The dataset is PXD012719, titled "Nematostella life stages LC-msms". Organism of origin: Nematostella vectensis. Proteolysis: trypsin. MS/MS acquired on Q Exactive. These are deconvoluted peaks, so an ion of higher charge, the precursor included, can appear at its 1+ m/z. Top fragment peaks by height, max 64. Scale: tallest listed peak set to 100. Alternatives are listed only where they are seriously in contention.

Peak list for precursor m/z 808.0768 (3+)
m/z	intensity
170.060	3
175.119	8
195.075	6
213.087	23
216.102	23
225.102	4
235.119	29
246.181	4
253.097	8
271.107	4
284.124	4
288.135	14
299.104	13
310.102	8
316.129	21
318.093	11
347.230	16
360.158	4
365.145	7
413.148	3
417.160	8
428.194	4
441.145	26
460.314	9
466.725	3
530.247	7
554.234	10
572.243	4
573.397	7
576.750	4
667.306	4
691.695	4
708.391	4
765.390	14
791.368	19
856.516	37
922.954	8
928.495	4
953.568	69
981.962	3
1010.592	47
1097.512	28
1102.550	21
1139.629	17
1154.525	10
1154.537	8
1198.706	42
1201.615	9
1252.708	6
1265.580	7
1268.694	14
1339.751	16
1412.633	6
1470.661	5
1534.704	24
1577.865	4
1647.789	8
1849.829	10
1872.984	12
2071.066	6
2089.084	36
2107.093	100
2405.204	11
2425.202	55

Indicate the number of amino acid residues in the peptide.
Residue count: 22.

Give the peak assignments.
235.119 = internal PH | 246.181 = y2 | 284.124 = internal EGP | 288.135 = a2 | 316.129 = b2 | 347.230 = y3 | 460.314 = y4 | 530.247 = internal PHTGH | 573.397 = y5 | 576.750 = b10-H2O^2 | 667.306 = internal PHTGHH | 856.516 = y8 | 953.568 = y9 | 981.962 = b18^2 | 1010.592 = y10 | 1139.629 = y11 | 1252.708 = y12 | 1265.580 = b11-H2O | 1339.751 = y13 | 1412.633 = b12 | 1577.865 = y15 | 1849.829 = b17 | 1872.984 = y18 | 2089.084 = y20-H2O | 2107.093 = y20

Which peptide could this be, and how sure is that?
WEPHTGHHTSLEGPPGEILTVK
Reliability: confident

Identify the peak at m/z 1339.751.
Identity of m/z 1339.751: y13 - the last 13 residues (SLEGPPGEILTVK), charge 1+.

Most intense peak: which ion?
The ion observed at m/z 2107.093 is y20. It represents the last 20 residues (PHTGHHTSLEGPPGEILTVK), charge 1+.

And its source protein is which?
GH18 domain-containing protein (NEMVEDRAFT_v1g177213, A7RFM3), residues 219 to 240; it is shared, with other genes numbering 1.

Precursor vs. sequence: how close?
Computed m/z 808.0765, giving +0.4 ppm error.